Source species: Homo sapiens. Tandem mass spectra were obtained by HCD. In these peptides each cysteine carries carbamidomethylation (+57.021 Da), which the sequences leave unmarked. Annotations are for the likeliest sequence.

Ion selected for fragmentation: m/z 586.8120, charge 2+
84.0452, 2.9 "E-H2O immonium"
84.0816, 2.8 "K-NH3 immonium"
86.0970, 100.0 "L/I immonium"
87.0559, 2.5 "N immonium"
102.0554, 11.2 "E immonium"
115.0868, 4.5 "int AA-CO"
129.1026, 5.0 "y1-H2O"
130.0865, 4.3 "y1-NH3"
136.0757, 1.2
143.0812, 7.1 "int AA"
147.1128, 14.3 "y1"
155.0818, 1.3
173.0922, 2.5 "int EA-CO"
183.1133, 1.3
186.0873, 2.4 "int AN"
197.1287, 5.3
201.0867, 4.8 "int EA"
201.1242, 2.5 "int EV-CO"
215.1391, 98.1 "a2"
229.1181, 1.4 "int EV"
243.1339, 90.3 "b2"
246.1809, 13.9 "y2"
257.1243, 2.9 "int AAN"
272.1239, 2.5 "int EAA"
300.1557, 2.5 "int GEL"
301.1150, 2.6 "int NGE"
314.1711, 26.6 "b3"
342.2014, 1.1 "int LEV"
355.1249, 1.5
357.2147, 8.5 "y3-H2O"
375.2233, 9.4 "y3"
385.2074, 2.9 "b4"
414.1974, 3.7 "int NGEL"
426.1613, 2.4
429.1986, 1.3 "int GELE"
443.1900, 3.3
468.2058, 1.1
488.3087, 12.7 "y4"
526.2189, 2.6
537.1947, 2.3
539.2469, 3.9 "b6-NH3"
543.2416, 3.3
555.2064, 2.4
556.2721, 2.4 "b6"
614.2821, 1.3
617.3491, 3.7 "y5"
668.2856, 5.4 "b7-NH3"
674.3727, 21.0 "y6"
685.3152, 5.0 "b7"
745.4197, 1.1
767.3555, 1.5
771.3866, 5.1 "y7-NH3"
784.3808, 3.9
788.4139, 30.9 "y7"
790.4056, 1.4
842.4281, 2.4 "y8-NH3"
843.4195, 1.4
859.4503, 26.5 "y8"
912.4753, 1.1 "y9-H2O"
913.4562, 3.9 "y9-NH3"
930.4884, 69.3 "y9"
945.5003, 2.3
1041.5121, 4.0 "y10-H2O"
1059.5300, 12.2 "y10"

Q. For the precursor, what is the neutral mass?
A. Take the m/z, subtract 1.00728, multiply what remains by 2, and you get 1171.609 Da.

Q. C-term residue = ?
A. Lysine, i.e. K.

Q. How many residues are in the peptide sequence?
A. It has 11 residues.

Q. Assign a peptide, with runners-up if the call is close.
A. LEAANGELEVK, 0.99

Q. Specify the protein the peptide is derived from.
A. Keratin, type I cytoskeletal 19 (KRT19, P08727), residues 101 to 111.

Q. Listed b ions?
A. b2, b3, b4, b6 and b7.

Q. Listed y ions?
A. y1, y2, y3, y4, y5, y6, y7, y8, y9 and y10.

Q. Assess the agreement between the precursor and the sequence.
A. By calculation the m/z is 586.8115, which means an error of +0.8 ppm.